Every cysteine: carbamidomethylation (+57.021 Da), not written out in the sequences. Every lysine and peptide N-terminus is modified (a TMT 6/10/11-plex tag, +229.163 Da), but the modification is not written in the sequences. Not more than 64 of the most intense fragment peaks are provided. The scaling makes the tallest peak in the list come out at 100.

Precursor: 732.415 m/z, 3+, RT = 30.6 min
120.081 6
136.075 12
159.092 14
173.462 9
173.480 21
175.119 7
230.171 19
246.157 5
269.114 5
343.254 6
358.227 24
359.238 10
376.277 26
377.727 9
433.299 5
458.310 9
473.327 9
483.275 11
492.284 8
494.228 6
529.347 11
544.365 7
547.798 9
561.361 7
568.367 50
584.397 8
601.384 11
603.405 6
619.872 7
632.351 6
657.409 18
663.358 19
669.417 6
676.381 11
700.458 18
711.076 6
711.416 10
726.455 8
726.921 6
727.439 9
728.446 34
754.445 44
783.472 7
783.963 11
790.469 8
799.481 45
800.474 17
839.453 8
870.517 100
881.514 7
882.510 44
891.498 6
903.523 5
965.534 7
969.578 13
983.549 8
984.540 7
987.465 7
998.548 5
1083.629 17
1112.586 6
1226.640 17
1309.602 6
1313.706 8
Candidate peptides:
#1 QPLWQTENVAAAQAVLAR (prob. 0.90)
PTMs: only the fixed ones; Backbone bonds with an ion: 16 of 17; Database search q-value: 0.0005; Protein: Uncharacterized protein (CHLRE_16g691450v5, A0A2K3CSK3); Organism: Chlamydomonas reinhardtii; Residues whose order the peaks leave open: P2-L3
Assigned peaks:
159.092	Imm-W
175.119	y(1)
230.171	cleaved tag
246.157	y(2)
358.227	b(1)
359.238	y(3)
458.310	y(4)
529.347	y(5)
568.367	b(3)
657.409	y(6)
711.416	y(7)-NH3
726.455	a(4)
728.446	y(7)
754.445	b(4)
799.481	y(8)
870.517	y(9)
882.510	b(5)
965.534	b(6)-H2O
969.578	y(10)
983.549	b(6)
1083.629	y(11)
1112.586	b(7)
1226.640	b(8)
1313.706	y(13)

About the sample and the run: Species of origin: Chlamydomonas reinhardtii. Sample details: material: extracellular vesicles from culture medium. Protein cleavage by trypsin. How were the spectra acquired? On Orbitrap Fusion, using HCD.